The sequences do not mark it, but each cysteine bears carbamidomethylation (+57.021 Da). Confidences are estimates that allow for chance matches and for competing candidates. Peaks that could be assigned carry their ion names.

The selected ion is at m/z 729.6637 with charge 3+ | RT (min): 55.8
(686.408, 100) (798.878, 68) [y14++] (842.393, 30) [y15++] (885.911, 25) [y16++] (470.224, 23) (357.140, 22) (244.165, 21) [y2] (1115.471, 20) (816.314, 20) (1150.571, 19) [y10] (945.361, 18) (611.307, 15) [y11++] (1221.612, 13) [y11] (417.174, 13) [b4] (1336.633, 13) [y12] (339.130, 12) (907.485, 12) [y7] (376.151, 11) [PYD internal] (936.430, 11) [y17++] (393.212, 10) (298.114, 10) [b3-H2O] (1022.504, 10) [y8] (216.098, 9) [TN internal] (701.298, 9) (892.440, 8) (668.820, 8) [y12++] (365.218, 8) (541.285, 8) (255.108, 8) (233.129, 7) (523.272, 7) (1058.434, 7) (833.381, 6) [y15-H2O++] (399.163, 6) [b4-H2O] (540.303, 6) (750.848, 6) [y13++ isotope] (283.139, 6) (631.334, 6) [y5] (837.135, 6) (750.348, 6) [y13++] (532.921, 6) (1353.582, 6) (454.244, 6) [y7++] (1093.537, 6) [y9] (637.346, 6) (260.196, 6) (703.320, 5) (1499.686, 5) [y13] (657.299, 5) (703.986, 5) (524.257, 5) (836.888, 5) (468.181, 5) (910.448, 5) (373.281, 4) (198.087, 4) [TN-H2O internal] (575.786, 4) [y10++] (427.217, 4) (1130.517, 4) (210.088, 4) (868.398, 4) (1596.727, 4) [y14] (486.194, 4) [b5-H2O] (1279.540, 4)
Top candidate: [Carbamyl]-GTNTSSPYDAGADYLRACPK, probability 0.99
Molecular formula: C91H139N27O34S
Theoretical neutral mass: 2185.9698 Da
Backbone bonds with an ion: 13 of 19
Organism: Homo sapiens
Measured neutral mass: 2185.969 Da
Stretches of unproven order: G1-N3, Y14-L15, R16-C18, P19-K20

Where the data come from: This sample is of Homo sapiens origin. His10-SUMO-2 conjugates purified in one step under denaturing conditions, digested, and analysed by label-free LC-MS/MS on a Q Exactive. Recorded for this sample: strain: U2OS; treatment: hydroxyurea; time: 2 h; extract: His10-SUMO-2 conjugate purification (denaturing). The proteins were cleaved with trypsin. Fragmentation mode: HCD.